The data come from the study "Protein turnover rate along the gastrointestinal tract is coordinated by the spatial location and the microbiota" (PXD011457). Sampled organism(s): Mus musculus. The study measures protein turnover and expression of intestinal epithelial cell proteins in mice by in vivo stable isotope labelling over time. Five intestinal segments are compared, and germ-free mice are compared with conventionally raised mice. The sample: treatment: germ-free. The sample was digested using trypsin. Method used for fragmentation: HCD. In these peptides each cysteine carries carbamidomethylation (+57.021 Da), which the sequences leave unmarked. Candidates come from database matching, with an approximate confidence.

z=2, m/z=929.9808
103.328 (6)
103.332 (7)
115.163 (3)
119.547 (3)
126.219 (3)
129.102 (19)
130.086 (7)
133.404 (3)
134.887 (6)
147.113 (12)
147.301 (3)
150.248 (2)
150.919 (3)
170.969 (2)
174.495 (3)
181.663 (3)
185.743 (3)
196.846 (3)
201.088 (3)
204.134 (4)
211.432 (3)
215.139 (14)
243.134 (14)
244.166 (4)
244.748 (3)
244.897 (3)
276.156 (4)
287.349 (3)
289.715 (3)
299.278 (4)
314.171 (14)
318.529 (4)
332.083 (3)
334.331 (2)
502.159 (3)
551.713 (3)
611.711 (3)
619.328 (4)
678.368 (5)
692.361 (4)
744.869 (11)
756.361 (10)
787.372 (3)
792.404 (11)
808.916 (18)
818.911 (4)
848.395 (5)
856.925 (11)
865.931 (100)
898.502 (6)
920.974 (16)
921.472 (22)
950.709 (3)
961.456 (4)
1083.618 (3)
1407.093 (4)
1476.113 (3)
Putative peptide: LEALSVREAREEAEEK (90%)
Modifications: none
Elemental formula: C77H131N23O30
Precursor mass error: +2.1 ppm
Intensity explained: 42%
Backbone bonds with an ion: 6 of 15
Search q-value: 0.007
From protein: Ran-specific GTPase-activating protein (Ranbp1, P34022)
Protein's organism: Mus musculus
Fragment assignments: 147.11 -> y1, 276.16 -> y2, 961.46 -> y8, 808.92 -> y14^2, 243.13 -> b2, 314.17 -> b3, 898.50 -> b8, 692.36 -> b12^2, 792.40 -> b14^2, 856.93 -> b15^2, 129.10 -> y1-H2O, 130.09 -> y1-NH3, 619.33 -> b11-NH3^2, 215.14 -> a2, 920.97 -> p-H2O^2, 921.47 -> p-NH3^2